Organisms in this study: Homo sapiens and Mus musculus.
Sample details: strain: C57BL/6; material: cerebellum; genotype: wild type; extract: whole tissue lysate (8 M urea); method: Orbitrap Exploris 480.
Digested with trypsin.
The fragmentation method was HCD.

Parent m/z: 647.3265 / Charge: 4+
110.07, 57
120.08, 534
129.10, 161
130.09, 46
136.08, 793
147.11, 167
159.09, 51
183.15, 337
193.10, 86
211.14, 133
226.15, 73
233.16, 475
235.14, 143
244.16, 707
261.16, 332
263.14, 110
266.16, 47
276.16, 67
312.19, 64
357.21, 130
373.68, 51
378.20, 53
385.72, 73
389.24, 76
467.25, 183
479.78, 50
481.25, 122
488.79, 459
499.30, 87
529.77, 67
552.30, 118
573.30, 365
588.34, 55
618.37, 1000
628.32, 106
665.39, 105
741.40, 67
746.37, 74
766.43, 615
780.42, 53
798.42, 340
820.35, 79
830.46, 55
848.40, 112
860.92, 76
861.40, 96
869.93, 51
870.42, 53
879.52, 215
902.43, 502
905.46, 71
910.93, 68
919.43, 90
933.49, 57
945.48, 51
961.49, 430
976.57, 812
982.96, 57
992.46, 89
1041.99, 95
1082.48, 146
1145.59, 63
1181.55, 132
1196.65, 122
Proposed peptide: FLVYVANFDEKDPRTFEGVDPK, probability 0.60
Observed mass: 2585.277 Da
Ion assignments: imm F at 120.08, y1-H2O+ at 129.10, y1-NH3+ at 130.09, imm Y at 136.08, y1+ at 147.11, y2-H2O+ at 226.15, a2+ at 233.16, y2+ at 244.16, b2+ at 261.16, y10++ at 573.30, y17++ at 982.96, y10+ at 1145.59, b10-NH3+ at 1181.55
Likely also present: KHSQFIGYPITLYLEK/3 at m/z 646.36, with b2+ at 266.16, y2+ at 276.16, y3+ at 389.24, b4+ at 481.25, y4+ at 552.30, b5+ at 628.32, y5+ at 665.39, b6+ at 741.40, y6+ at 766.43, b7+ at 798.42, y7+ at 879.52, b8+ at 961.49, y8+ at 976.57, y10+ at 1196.65